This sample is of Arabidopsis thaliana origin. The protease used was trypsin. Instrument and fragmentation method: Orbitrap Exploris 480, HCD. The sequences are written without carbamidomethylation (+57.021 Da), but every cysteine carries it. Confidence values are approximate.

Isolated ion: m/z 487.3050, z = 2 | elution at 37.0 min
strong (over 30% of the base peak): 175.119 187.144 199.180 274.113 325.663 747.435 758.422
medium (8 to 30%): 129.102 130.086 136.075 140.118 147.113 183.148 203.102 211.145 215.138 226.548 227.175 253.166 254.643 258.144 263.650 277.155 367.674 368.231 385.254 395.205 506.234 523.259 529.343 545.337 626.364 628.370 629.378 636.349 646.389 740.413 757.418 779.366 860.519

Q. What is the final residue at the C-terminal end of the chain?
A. Arginine, i.e. R.

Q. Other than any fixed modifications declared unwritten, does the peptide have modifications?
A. No, nothing to report.

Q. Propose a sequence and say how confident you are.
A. {"IITTTGVLR": 0.99}

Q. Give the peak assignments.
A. y1+ at 175.12, a2+ at 199.18, b2+ at 227.18, int(TGV) at 258.14, y5+ at 545.34, y6-H2O+ at 628.37, y6+ at 646.39, y7+ at 747.44, y8+ at 860.52

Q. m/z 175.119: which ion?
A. Ion: y1+. m/z: 175.119. Corresponds to the last residue (R), charge 1+.